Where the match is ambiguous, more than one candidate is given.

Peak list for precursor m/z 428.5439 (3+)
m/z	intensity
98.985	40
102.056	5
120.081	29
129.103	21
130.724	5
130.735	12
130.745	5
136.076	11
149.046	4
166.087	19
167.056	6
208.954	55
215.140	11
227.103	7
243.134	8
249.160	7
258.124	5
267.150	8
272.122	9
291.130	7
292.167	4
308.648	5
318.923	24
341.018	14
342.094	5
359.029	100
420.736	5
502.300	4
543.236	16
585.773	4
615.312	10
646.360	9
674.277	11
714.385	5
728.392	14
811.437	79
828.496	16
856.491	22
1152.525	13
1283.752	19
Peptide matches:
1) IEDDPEYKKF (prob. 0.99)
Calculated mass: 1282.6081 Da | Error: +1.4 ppm | Intensity explained: 29% | Bond coverage: 5 of 9 | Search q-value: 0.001 | Residues the ladder does not order: E6-K9
Marked peaks: 102.056 [imm E], 120.081 [imm F], 136.076 [imm Y], 166.087 [y1], 215.140 [a2], 243.134 [b2], 585.773 [y9²⁺], 646.360 [int(PEYKK)], 714.385 [y5], 811.437 [y6], 1152.525 [y9-H2O]

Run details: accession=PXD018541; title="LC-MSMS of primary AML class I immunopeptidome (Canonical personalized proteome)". Sample: Homo sapiens. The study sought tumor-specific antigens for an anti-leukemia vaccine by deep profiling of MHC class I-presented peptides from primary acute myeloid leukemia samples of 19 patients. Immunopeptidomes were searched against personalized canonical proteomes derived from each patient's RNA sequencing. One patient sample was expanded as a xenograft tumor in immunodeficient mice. Sample conditions: material: xenograft tumor from NSG mouse; clinical group: acute myeloid leukemia; extract: MHC class I peptides. Peptides analyzed as is, no protease digest. For these measurements the instrument was Q Exactive HF.